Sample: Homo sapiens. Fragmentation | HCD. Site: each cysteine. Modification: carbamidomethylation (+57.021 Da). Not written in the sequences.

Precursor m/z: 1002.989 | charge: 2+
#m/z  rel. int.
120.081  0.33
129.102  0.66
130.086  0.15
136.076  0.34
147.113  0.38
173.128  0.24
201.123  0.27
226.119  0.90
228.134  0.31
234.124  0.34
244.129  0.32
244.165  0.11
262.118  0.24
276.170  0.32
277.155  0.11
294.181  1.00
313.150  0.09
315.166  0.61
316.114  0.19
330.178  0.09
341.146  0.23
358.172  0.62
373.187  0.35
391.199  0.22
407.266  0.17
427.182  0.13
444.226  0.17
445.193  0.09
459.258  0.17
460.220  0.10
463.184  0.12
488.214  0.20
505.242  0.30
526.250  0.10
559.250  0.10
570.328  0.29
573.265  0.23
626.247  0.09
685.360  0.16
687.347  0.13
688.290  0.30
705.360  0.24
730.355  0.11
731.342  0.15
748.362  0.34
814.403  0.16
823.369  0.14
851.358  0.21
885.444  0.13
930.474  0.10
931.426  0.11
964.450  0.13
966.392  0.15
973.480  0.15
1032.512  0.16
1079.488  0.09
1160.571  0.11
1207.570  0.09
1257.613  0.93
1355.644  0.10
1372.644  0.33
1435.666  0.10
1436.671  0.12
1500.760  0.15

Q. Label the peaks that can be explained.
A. y1 +K = 147.113; y2 +F = 294.181; y3 +I = 407.266; y4 +Y = 570.328; y5 +D = 685.360; y6 +E = 814.403; y7 +A = 885.444; y8 +F = 1032.512; y9 +Q = 1160.571; y10 +P = 1257.613; y11 +D = 1372.644; y12 +K = 1500.760; b2 +(+43.01)-SI = 244.129; b3 +N = 358.172; b4 +F = 505.242; b6 +KD = 748.362; b8 +PQ = 973.480; b12 = 1435.666; y1-H2O = 129.102; y1-NH3 = 130.086; y2-H2O = 276.170; y2-NH3 = 277.155; b2-H2O = 226.119; b3-NH3 = 341.146; b4-NH3 = 488.214; b6-H2O = 730.355; b6-NH3 = 731.342; a3 = 330.178; internal-IN = 228.134; internal-NF-CO = 234.124; internal-NF = 262.118; internal-AED = 316.114; internal-PQF = 373.187; internal-FKD = 391.199; internal-PQFA = 444.226; internal-FAED = 463.184; internal-PQFAE = 573.265; internal-PQFAED = 688.290; F immonium = 120.081; Y immonium = 136.076; b12 iso1 = 1436.671

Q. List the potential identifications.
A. (+43.01)-SINFKDPQFAEDYIFK - 99%